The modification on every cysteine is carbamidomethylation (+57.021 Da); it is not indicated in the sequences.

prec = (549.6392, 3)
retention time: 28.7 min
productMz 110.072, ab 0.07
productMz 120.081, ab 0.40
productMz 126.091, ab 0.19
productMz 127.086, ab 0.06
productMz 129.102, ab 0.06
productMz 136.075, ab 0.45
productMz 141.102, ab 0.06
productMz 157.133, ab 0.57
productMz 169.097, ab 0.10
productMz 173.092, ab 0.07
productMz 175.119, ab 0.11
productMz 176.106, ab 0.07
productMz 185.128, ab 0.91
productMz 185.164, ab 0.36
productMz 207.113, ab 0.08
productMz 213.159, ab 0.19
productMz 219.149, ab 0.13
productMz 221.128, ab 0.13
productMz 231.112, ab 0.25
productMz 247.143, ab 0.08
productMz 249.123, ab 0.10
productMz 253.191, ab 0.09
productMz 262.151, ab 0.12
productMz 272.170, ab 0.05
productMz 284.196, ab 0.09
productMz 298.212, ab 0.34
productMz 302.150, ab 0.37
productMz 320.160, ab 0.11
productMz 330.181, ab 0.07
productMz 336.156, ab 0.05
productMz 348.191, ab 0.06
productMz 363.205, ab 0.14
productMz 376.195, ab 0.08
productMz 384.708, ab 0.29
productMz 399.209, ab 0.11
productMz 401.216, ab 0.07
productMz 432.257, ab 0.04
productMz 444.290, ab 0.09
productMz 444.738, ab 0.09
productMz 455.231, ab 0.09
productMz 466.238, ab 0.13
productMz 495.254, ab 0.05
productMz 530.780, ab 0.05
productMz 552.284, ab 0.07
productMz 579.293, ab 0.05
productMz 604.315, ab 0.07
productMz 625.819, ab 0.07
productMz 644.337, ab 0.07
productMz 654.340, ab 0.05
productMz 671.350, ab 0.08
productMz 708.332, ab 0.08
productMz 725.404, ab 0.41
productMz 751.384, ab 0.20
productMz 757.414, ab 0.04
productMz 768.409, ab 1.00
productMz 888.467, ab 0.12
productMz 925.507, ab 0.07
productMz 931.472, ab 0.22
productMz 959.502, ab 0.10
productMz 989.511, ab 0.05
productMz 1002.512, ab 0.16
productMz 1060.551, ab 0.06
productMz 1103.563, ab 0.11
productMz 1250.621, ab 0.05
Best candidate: LALVFTAYPTK[Carbamyl]HSR [very likely, 90%]
Formula: C76H119N21O20; Theoretical neutral mass: 1645.8940 Da; Error: +1.1 ppm; Share of listed intensity explained: 75%; Backbone bonds with an ion: 11 of 13; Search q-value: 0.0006; Source protein: Cobalamin biosynthesis protein (cobN, Q9RJ19); Residues: 332-345; Organism: Streptomyces coelicolor; Measured neutral mass: 1645.896 Da; Residues the ladder does not order: L1-A2, T10-K11
Annotated peaks: immonium H at 110.072; immonium F at 120.081; immonium Y at 136.075; a2 at 157.133; int. TA at 173.092; y1 at 175.119; b2 at 185.128; int. LV-CO at 185.164; int. LV at 213.159; int. VF-CO at 219.149; int. FT-CO at 221.128; int. FT-H2O at 231.112; int. VF at 247.143; int. FT at 249.123; y2 at 262.151; int. ALV at 284.196; b3 at 298.212; int. FTA-H2O at 302.150; int. FTA at 320.160; int. VFT-H2O at 330.181; int. TAY at 336.156; int. VFT at 348.191; y6-NH3 2+ at 376.195; y6 2+ at 384.708; y3 at 399.209; y7 2+ at 466.238; y9 2+ at 552.284; y10 2+ at 625.819; y5 at 671.350; y6-NH3 at 751.384; y6 at 768.409; y7 at 931.472; y8 at 1002.512; y9 at 1103.563; y10 at 1250.621

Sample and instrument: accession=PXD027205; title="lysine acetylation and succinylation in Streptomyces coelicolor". The sample was taken from Streptomyces coelicolor. Experimental condition: strain: M145; material: mycelium cells; medium: TSB with 50 mM glucose; time: log phase, 2 days. enzyme=trypsin. Instrument used: Q Exactive HF-X. Fragmentation used: HCD.